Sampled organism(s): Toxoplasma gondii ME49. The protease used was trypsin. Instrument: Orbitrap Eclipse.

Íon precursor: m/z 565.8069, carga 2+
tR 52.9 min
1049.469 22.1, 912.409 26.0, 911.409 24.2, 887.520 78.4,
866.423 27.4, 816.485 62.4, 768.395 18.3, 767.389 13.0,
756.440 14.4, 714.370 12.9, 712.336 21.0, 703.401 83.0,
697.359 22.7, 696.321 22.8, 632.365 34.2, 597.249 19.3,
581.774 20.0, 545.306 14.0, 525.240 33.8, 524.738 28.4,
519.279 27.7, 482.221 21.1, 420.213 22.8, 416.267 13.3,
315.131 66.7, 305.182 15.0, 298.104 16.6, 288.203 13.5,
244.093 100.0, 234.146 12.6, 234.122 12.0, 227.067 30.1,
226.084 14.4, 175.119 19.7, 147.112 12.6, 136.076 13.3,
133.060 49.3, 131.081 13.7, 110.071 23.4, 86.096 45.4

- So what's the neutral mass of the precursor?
  1129.599 Da. Working: subtract the proton mass 1.00728 from the m/z, then multiply by 2.

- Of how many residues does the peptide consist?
  The peptide is 11 residues long.

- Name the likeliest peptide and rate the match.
  DQALALVDASK (high, 99%)

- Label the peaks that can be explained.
  86.096: immonium L/I; 147.112: y1; 226.084: b2-H2O; 227.067: b2-NH3; 234.146: y2; 244.093: b2; 298.104: b3-NH3; 305.182: y3; 315.131: b3; 420.213: y4; 482.221: b5-NH3; 519.279: y5; 632.365: y6; 703.401: y7; 816.485: y8; 887.520: y9